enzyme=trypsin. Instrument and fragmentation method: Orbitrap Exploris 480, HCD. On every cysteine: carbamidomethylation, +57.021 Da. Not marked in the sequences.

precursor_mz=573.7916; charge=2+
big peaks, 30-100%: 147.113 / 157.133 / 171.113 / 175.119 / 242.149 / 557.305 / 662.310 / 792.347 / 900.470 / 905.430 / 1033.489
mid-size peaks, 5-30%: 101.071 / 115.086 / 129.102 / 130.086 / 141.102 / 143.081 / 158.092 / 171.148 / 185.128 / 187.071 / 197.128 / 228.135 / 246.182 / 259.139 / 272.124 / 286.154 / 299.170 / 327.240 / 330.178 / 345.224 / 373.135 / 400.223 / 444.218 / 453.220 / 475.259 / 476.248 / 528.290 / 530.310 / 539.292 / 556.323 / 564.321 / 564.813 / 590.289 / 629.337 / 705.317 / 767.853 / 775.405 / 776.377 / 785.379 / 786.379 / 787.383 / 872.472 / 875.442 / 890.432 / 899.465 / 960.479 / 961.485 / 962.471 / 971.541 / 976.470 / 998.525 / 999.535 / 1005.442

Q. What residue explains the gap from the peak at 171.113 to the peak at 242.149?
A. That is a gap of 71.036, so it matches alanine (A) (residue mass 71.037).

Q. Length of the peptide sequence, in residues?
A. A total of 11 residues.

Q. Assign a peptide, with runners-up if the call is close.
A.
1) IGALSDDATQR (prob. 99%)

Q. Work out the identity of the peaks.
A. 792.347 = y7; 175.119 = y1; 242.149 = b3; 1033.489 = y10; 171.113 = b2; 905.430 = y8; 705.317 = y6; 444.218 = y8-H2O 2+; 976.470 = y9; 590.289 = y5; 475.259 = y4; 158.092 = y1-NH3; 453.220 = y8 2+; 286.154 = y2-NH3; 101.071 = immonium Q

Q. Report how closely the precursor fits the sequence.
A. The calculated m/z comes out at 573.7911, for an error of +0.9 ppm.

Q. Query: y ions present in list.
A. y1, y4, y5, y6, y7, y8, y9 and y10.

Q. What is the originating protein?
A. Transmembrane protein (RL2654, Q1MFY1, Rhizobium johnstonii), residues 1436 to 1446; it is shared, with other genes numbering 4.